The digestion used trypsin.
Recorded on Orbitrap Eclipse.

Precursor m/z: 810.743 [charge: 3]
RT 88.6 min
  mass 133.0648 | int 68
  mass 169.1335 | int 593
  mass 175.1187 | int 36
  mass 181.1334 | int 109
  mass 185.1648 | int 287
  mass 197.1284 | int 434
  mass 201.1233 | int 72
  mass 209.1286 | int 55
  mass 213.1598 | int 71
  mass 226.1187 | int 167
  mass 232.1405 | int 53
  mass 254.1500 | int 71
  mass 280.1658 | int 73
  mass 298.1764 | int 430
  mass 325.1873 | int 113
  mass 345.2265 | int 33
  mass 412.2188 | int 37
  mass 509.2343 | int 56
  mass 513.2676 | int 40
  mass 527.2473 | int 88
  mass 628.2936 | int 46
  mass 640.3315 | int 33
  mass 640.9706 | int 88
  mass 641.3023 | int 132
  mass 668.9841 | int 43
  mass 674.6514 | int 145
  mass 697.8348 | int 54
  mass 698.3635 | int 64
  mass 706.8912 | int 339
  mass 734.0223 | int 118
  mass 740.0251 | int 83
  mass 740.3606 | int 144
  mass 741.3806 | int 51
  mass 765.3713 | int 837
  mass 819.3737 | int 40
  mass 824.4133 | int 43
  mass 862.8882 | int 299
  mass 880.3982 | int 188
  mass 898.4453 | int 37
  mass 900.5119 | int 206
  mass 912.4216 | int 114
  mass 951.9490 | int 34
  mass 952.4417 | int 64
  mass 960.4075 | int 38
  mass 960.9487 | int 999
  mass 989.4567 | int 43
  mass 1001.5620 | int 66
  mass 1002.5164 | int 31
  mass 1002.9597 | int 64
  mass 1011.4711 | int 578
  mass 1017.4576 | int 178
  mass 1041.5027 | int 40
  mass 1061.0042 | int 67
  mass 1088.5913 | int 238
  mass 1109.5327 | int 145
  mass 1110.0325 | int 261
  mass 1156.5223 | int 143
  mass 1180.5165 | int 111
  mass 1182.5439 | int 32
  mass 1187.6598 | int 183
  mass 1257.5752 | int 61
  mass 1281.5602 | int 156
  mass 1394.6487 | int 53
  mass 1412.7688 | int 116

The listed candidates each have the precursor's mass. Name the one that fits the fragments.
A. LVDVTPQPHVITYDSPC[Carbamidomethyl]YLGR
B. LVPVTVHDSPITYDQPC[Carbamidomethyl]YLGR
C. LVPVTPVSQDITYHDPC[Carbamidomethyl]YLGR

C, which is LVPVTPVSQDITYHDPC[Carbamidomethyl]YLGR. Matches (b and y ions) = 7 for A, 9 for B and 19 for C.

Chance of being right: 99%
Assignments:
mz,ion
175.1187,y1
232.1405,y2
345.2265,y3
765.3713,y6
880.3982,y7
1017.4576,y8
509.2343,y8(2+)
1180.5165,y9
1281.5602,y10
1394.6487,y11
697.8348,y11(2+)
819.3737,y13(2+)
862.8882,y14(2+)
912.4216,y15(2+)
960.9487,y16(2+)
1011.4711,y17(2+)
1061.0042,y18(2+)
1109.5327,y19(2+)
740.0251,y19(3+)
213.1598,b2
951.9490,y16-H2O(2+)
952.4417,y16-NH3(2+)
1002.9597,y17-NH3(2+)
185.1648,a2
169.1335,int. VP-CO
197.1284,int. VP
201.1233,int. VT
280.1658,int. PVT-H2O
298.1764,int. PVT
412.2188,int. PVSQ
527.2473,int. PVSQD
640.3315,int. PVSQDI
740.3606,y19(3+) isotope
1110.0325,y19(2+) isotope